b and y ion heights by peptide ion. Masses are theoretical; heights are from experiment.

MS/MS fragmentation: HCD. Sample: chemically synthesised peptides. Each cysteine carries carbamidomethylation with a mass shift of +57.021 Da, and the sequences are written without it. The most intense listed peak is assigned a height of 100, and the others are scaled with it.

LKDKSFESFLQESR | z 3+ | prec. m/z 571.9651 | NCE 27
175.119 5 y1
242.186 8 b2
260.130 5 y4++
262.151 18 y2
316.672 14 y5++
357.213 1 b3
360.208 1 b6++
390.206 7 y6++
391.194 32 y3
424.729 9 b7++
433.722 3 y7++
468.245 11 b8++
485.308 3 b4
519.252 100 y4
541.779 22 b9++
598.322 17 b10++
615.293 3 y10++
632.336 61 y5
662.351 5 b11++
679.341 3 y11++
719.409 4 b6
726.872 4 b12++
736.854 33 y12++
779.405 14 y6
800.902 17 y13++
848.451 11 b7
866.437 18 y7
935.483 11 b8
995.479 4 y8
1082.552 16 b9
1195.636 3 b10
1229.580 3 y10

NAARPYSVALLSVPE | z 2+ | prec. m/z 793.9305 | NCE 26
148.060 2 y1
245.113 100 y2
344.182 3 y3
413.226 1 b4
430.225 4 b8++
465.743 31 b9++
522.285 35 b10++
578.827 12 b11++
622.343 10 b12++
859.442 5 b8
930.479 20 b9
1043.563 11 b10
1156.647 5 b11
1243.679 4 b12
1342.748 49 b13

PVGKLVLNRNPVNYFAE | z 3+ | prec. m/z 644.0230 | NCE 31
148.060 73 y1
197.128 10 b2
219.098 62 y2
254.150 3 b3
366.166 6 y3
382.245 7 b4
489.316 1 b9++
495.329 6 b5
529.229 1 y4
546.338 13 b10++
594.397 6 b6
594.864 6 b11++
701.420 100 b13++
707.481 3 b7
782.952 87 b14++
856.486 27 b15++
892.004 9 b16++
1091.668 4 b10
1287.790 1 b12

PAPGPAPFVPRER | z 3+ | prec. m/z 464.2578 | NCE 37
169.097 26 b2
175.119 16 y1
266.150 1 b3
279.161 3 y4++
304.162 2 y2
323.171 13 b4
328.696 2 y5++
402.230 3 y6++
420.224 1 b5
450.756 87 y7++
486.275 20 y8++
534.801 41 y9++
557.315 17 y4
563.312 100 y10++
611.838 39 y11++
647.357 6 y12++
656.384 3 y5
803.452 4 y6
900.505 25 y7
971.542 5 y8
1068.595 1 y9
1125.616 3 y10

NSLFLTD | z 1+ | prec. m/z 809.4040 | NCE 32
202.082 23 b2
235.092 17 y2
315.166 100 b3
462.235 24 b4
495.245 2 y4
575.319 2 b5
676.366 1 b6

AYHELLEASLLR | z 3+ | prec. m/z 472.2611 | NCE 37
175.119 58 y1
201.147 2 y3++
244.663 2 y4++
288.203 59 y2
307.650 1 b5++
372.167 51 b3
401.287 41 y3
488.319 100 y4
501.209 93 b4
559.356 94 y5
614.293 53 b5
688.399 37 y6
727.377 14 b6
801.483 2 y7
856.420 5 b7

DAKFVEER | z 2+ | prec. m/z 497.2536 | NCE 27
175.119 6 y1
187.071 4 b2
304.162 21 y2
315.166 6 b3
404.222 50 y6++
433.204 12 y3
439.740 45 y7++
462.235 13 b4
532.273 39 y4
561.303 4 b5
679.341 100 y5
690.346 5 b6
807.436 10 y6
819.388 2 b7

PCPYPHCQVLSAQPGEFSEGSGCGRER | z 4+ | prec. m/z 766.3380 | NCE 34
175.119 19 y1
258.091 90 b2
304.162 4 y2
355.143 2 b3
367.672 1 y6++
376.663 2 b6++
411.188 2 y7++
439.698 14 y8++
456.678 5 b7++
504.220 4 y9++
508.888 5 y14+++
517.284 2 y4
518.207 11 b4
520.707 18 b8++
547.736 8 y10++
570.242 11 b9++
604.264 2 y17+++
615.260 4 b5
621.270 22 y11++
626.784 3 b10++
670.300 2 b11++
677.315 1 y5
685.791 6 y12++
714.302 18 y13++
734.336 2 y6
752.318 6 b6
762.828 100 y14++
816.698 20 y22+++
821.368 2 y7
826.858 10 y15++
849.048 25 y23+++
862.376 19 y16++
878.390 9 y8
903.403 3 y24+++
905.892 39 y17++
912.349 1 b7
935.754 6 y25+++
962.434 43 y18++
989.097 1 y26+++
1007.432 2 y9
1011.969 20 y19++
1040.408 2 b8
1075.998 17 y20++
1094.464 4 y10
1139.476 4 b9
1156.013 33 y21++
1224.543 11 y22++
1241.533 2 y11
1252.560 2 b10
1273.069 12 y23++
1354.601 1 y24++
1524.650 3 y14

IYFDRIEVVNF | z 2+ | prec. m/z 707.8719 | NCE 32
166.086 49 y1
277.155 37 b2
280.129 85 y2
348.179 1 b5++
379.198 10 y3
424.223 2 b3
469.243 17 b7++
478.266 1 y4
518.777 5 b8++
539.250 1 b4
695.351 17 b5
808.435 7 b6
876.494 5 y7
937.478 100 b7
991.521 10 y8
1036.546 97 b8
1135.615 70 b9
1138.589 43 y9
1249.658 18 b10
1301.652 10 y10

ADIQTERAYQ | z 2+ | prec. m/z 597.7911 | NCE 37
147.076 8 y1
187.071 19 b2
300.155 11 b3
310.140 2 y2
407.706 4 b7++
428.214 2 b4
529.262 2 b5
537.278 18 y4
666.321 23 y5
767.368 100 y6
814.405 20 b7
885.442 19 b8
895.427 74 y7
1008.511 12 y8
1048.506 7 b9
1123.538 3 y9

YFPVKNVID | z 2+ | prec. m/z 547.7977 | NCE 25
134.045 3 y1
247.129 4 y2
311.139 32 b2
375.203 2 b6++
392.732 88 y7++
424.737 3 b7++
466.266 5 y8++
481.279 2 b8++
588.335 5 y5
687.404 3 y6
749.398 2 b6
784.456 100 y7
848.466 13 b7
931.525 1 y8
961.551 2 b8

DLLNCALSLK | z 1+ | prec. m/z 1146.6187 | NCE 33
147.113 35 y1
229.118 78 b2
260.197 20 y2
342.202 73 b3
347.229 94 y3
456.245 69 b4
460.313 100 y4
531.350 71 y5
616.276 86 b5
687.313 91 b6
691.381 68 y6
800.397 27 b7
805.424 72 y7
887.429 19 b8
918.508 33 y8
1031.592 23 y9

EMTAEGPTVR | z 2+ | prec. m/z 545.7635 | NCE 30
175.119 13 y1
261.090 12 b2
274.187 1 y2
362.138 4 b3
415.722 1 y8++
472.288 18 y4
481.242 3 y9++
529.309 100 y5
658.352 66 y6
729.389 36 y7
830.437 58 y8

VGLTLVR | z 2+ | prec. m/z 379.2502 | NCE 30
157.097 12 b2
175.119 16 y1
274.187 6 y2
371.229 1 b4
387.271 15 y3
488.319 47 y4
583.381 1 b6
601.403 23 y5
658.425 100 y6